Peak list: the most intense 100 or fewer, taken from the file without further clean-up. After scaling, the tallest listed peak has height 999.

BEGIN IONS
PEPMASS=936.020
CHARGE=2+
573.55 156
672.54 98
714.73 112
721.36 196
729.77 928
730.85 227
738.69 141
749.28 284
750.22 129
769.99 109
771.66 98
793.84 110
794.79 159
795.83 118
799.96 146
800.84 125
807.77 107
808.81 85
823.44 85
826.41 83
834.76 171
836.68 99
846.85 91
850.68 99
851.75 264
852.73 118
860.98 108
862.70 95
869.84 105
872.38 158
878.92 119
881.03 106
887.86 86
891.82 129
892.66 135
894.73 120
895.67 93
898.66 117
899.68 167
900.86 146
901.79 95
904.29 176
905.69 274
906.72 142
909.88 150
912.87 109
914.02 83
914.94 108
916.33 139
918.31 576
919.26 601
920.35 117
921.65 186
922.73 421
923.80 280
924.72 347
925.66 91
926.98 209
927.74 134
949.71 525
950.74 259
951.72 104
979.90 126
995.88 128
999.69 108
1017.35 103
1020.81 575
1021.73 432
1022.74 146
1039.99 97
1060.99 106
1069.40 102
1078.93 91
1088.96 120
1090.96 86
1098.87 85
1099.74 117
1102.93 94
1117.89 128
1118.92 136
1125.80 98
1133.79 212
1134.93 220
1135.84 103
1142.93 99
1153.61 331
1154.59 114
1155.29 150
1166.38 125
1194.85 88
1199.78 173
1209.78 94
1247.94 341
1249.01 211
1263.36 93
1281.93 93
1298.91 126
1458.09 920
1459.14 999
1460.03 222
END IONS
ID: AGVGEPLNLAGYGVELALK, probability 99%
Molecular formula: C85H139N21O26; Calculated monoisotopic mass: 1870.0200 Da; Matched intensity: 43%; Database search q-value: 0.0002; Protein: Glycosyltransferase in CAZY family GT24 (GT24A1, D8T892); Protein's organism: Selaginella moellendorffii; Precursor neutral mass: 1870.025 Da; Order taken from the database: A1-G2, V3-E5, P6-L7, Y12-G13, E15-K19
Ion assignments: [(573.55, "y5"), (672.54, "y6"), (729.77, "y7 or y14^2"), (738.69, "b8"), (851.75, "b9"), (852.73, "b9+i"), (872.38, "y17^2"), (892.66, "y8"), (905.69, "b10-17"), (906.72, "b10-17+i"), (922.73, "b10"), (923.80, "b10+i"), (949.71, "y9"), (950.74, "y9+i"), (1020.81, "y10"), (1021.73, "y10+i"), (1125.80, "b12-17"), (1133.79, "y11"), (1199.78, "b13"), (1247.94, "y12"), (1249.01, "y12+i"), (1298.91, "b14"), (1458.09, "y14"), (1459.14, "y14+i")]

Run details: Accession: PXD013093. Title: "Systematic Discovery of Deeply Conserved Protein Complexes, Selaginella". This sample is of Selaginella moellendorffii origin. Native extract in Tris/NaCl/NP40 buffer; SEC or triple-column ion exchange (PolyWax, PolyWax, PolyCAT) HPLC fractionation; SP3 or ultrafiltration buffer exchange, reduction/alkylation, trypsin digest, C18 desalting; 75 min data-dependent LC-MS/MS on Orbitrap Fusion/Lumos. Sample conditions: run type: fraction series; material: green tissue; extract: native protein extract, size exclusion chromatography; fraction: SEC fraction 05. Digestion of the proteins employed trypsin. Data acquired on Orbitrap Fusion Lumos. Fragment tolerance: 0.5 m/z.